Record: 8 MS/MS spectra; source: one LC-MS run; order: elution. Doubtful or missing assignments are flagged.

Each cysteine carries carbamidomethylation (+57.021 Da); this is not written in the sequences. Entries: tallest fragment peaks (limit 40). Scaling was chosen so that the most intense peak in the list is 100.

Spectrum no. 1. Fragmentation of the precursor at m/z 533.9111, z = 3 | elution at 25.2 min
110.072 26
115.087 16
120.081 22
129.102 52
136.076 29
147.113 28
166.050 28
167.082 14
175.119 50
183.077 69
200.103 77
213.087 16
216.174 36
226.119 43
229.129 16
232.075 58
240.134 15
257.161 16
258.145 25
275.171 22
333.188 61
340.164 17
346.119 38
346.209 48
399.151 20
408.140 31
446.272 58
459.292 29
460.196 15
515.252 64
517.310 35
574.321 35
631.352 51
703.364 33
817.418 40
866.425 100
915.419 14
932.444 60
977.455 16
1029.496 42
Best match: ACNPQPN[Deamidated]GENAISAR (0.90)
Theoretical neutral mass: 1598.7107 Da | Bonds covered: 10 of 14
Assigned peaks: 175.119 is y1, 213.087 is internal-PN[Deamidated], 226.119 is internal-PQ, 229.129 is y2-NH3, 232.075 is b2, 333.188 is y3, 340.164 is internal-NPQ, 346.119 is b3, 399.151 is internal-PN[Deamidated]GE, 446.272 is y4, 515.252 is y10++, 517.310 is y5, 631.352 is y6, 817.418 is y8, 915.419 is y9-NH3, 932.444 is y9, 1029.496 is y10

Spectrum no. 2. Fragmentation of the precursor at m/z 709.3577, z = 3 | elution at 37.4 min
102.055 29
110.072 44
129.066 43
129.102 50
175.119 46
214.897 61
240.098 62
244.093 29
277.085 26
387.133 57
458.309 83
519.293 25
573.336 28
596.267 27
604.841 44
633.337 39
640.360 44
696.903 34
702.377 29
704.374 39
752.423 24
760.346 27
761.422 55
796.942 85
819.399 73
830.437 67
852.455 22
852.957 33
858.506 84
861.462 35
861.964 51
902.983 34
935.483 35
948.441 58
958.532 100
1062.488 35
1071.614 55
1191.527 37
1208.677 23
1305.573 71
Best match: EQM[Oxidation]EAEIAHLKQEN[Deamidated]GILR (0.99)
Theoretical neutral mass: 2125.0474 Da | Bonds covered: 13 of 17
Assigned peaks: 102.055 is a1, 110.072 is immonium H, 175.119 is y1, 240.098 is b2-H2O, 277.085 is internal-M[Oxidation]E, 387.133 is b3-H2O, 458.309 is y4, 573.336 is y5, 604.841 is y10++, 640.360 is y11++, 696.903 is y12++, 702.377 is y6, 752.423 is y13-H2O++, 761.422 is y13++, 796.942 is y14++, 830.437 is y7, 852.455 is y15-H2O++, 852.957 is y15-NH3++, 861.462 is y15++, 861.964 is y15++ iso1, 958.532 is y8, 1071.614 is y9, 1208.677 is y10

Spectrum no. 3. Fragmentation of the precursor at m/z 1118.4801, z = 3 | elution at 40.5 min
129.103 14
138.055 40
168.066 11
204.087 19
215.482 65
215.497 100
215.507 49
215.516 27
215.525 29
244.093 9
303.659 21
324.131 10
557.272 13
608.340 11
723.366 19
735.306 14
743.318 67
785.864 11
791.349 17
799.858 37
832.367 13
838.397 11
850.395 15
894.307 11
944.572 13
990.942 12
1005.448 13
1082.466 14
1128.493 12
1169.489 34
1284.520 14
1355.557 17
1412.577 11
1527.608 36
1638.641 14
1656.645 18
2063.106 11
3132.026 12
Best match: SKEGHSLEMENENLVEN[Deamidated]GADSDEDDNSFLK (0.90)
Theoretical neutral mass: 3352.4161 Da | Bonds covered: 13 of 29
Assigned peaks: 129.103 is y1-H2O, 244.093 is internal-EN, 324.131 is internal-EGH, 608.340 is y5, 723.366 is y6, 743.318 is b13++, 791.349 is b14-NH3++, 799.858 is b14++, 838.397 is y7, 850.395 is b8-H2O, 990.942 is b18-H2O++, 1082.466 is y9, 1128.493 is b10, 1169.489 is y10, 1284.520 is y11, 1355.557 is y12, 1412.577 is y13, 1527.608 is y14, 1638.641 is y15-H2O, 1656.645 is y15

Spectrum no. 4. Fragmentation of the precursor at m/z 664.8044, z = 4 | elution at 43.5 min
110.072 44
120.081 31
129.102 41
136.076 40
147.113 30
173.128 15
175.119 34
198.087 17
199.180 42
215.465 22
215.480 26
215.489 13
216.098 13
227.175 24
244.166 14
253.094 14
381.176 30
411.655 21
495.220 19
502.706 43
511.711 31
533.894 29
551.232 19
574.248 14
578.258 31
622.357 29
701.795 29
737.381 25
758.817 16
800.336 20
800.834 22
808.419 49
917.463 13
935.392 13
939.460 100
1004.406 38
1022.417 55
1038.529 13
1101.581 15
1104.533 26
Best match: HDEESHSLSPPGENTVMADSFQIK picked at isotope +1 (0.98)
Theoretical neutral mass: 2654.1919 Da | Bonds covered: 12 of 23
Assigned peaks: 110.072 is immonium H, 120.081 is immonium F, 129.102 is y1-H2O, 147.113 is y1, 198.087 is internal-NT-H2O, 216.098 is internal-NT, 253.094 is b2, 381.176 is internal-PPGE, 411.655 is b7++, 495.220 is internal-PPGEN, 502.706 is b9-H2O++, 511.711 is b9++, 551.232 is b10-H2O++, 622.357 is y5, 701.795 is b13++, 737.381 is y6, 758.817 is b14++, 800.336 is b15-H2O++, 800.834 is b15-NH3++, 808.419 is y7, 917.463 is y17++, 935.392 is b8, 939.460 is y8, 1004.406 is b9-H2O, 1022.417 is b9, 1038.529 is y9

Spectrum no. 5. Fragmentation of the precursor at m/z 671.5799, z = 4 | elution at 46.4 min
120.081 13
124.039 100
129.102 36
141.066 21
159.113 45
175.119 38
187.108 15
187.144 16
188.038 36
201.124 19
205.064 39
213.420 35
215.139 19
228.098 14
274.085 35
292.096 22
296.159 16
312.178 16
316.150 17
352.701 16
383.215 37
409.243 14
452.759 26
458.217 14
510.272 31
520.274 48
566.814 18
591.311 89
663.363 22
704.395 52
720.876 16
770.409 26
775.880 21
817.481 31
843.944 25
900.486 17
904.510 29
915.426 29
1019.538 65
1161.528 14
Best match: GM[Oxidation]SVSDLADKLSTDDLN[Deamidated]SLIAHAHR (0.99)
Theoretical neutral mass: 2682.2919 Da | Bonds covered: 13 of 24
Assigned peaks: 141.066 is b2-CH4SO, 159.113 is internal-SV-CO, 175.119 is y1, 187.108 is internal-SV, 201.124 is internal-LS, 205.064 is b2, 228.098 is b3-CH4SO, 274.085 is b3-H2O, 292.096 is b3, 296.159 is y5++, 312.178 is y2, 316.150 is internal-SDL, 352.701 is y6++, 383.215 is y3, 409.243 is y7++, 452.759 is y8++, 510.272 is y9++, 520.274 is y4, 566.814 is y10++, 591.311 is y5, 704.395 is y6, 775.880 is y14++, 817.481 is y7, 904.510 is y8, 1019.538 is y9

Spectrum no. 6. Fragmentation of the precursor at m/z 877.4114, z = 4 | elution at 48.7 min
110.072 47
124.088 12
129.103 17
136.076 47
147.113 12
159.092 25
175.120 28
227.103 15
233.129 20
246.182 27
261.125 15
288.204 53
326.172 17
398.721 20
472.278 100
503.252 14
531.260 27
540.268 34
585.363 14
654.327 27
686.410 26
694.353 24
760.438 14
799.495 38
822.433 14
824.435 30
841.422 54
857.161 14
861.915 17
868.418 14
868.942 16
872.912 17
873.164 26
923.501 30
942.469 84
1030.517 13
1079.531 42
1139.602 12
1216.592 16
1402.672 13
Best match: unknown

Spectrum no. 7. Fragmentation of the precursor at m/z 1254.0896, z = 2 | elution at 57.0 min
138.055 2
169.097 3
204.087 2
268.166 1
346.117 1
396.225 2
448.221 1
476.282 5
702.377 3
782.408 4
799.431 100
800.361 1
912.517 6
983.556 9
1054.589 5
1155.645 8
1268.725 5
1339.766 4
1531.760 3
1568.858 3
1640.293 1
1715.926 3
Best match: ANCSDN[Deamidated]EFTQALTAAIPPESLTR (0.85) or AN[Deamidated]CSDNEFTQALTAAIPPESLTR (0.05)
The site of the modification is ambiguous.
Theoretical neutral mass: 2506.1646 Da | Bonds covered: 12 of 22
Assigned peaks, assuming the first: 346.117 is b3, 448.221 is internal-FTQA, 476.282 is y4, 702.377 is y6, 782.408 is y7-NH3, 799.431 is y7, 912.517 is y8, 983.556 is y9, 1054.589 is y10, 1155.645 is y11, 1268.725 is y12, 1339.766 is y13, 1568.858 is y15, 1715.926 is y16

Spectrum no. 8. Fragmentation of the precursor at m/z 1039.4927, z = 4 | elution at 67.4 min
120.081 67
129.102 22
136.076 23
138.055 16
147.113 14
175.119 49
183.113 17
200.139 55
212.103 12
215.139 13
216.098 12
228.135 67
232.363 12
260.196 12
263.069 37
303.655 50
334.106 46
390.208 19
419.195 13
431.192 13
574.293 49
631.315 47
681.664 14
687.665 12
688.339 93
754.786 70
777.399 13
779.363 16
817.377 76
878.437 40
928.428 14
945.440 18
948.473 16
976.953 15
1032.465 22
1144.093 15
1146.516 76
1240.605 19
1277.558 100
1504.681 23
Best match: QVYGLN[Deamidated]FASKEEATTFSNAM[Oxidation]LFALNIMNSQEGGPSSQR (0.35) or QVYGLNFASKEEATTFSN[Deamidated]AM[Oxidation]LFALNIMNSQEGGPSSQR (0.25) or QVYGLNFASKEEATTFSNAM[Oxidation]LFALNIMNSQEGGPSSQR picked at isotope +1 (0.20)
A deamidated peptide is hard to tell from a heavier isotope of the unmodified one.
Assigned peaks, assuming the first: 120.081 is immonium F, 136.076 is immonium Y, 175.119 is y1, 200.139 is a2, 212.103 is internal-GGP, 216.098 is internal-SQ, 228.135 is b2, 390.208 is y3, 431.192 is b4-NH3, 574.293 is y5, 631.315 is y6, 688.339 is y7, 817.377 is y8, 945.440 is y9, 1032.465 is y10, 1146.516 is y11, 1277.558 is y12, 1504.681 is y14

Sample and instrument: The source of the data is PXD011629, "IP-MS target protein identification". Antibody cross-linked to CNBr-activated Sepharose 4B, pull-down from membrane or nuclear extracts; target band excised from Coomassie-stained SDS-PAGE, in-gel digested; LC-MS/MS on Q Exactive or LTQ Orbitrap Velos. Experimental condition: material: SDS-PAGE gel band of immunoprecipitate; treatment: immunoprecipitation with monoclonal antibody; extract: antibody pull-down, in-gel digest. The proteins underwent trypsin digestion. Method used for fragmentation: HCD.